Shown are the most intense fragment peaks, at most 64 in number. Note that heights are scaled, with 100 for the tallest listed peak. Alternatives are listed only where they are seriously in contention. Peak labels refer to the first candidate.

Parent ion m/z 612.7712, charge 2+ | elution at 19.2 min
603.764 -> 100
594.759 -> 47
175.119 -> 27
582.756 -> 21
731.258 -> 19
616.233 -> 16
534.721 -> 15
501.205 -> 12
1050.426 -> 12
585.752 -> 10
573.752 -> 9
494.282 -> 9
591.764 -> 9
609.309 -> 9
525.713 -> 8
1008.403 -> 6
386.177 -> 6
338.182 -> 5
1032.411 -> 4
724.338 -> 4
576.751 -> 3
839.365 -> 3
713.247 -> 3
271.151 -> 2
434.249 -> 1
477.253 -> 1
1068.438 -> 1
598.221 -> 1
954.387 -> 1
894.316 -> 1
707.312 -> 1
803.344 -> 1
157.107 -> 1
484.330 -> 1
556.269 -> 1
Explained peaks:
mz,ion
175.119,y1 +R
494.282,y3 +YR
609.309,y4 +D
724.338,y5 +D
839.365,y6 +D
954.387,y7 +D
271.151,b3 +GGR
386.177,b4 +D
501.205,b5 +D
616.233,b6 +D
731.258,b7 +D
894.316,b8 +Y
1050.426,b9 +R
525.713,b9 2+
157.107,y1-H2O
477.253,y3-NH3
707.312,y5-NH3
598.221,b6-H2O
713.247,b7-H2O
1032.411,b9-H2O
603.764,p-H2O 2+
Best hit: GGRDDDDYRR [99%]
PTMs: none
Theoretical neutral mass: 1223.5279 Da
Intensity explained: 65%
Bond coverage: 7 of 9
Observed mass: 1223.528 Da

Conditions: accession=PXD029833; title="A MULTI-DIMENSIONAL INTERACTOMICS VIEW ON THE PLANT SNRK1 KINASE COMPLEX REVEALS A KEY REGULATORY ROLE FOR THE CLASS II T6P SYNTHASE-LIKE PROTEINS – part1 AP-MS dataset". Sample species: Arabidopsis thaliana. The study maps the protein interaction landscape of the plant SnRK1 kinase complex in Arabidopsis. This part holds affinity purification–mass spectrometry runs of GSrhino-tagged SnRK1 subunits and interactors, expressed in cell cultures or seedlings, with some experiments using DSP cross-linking or digitonin. Digested with trypsin.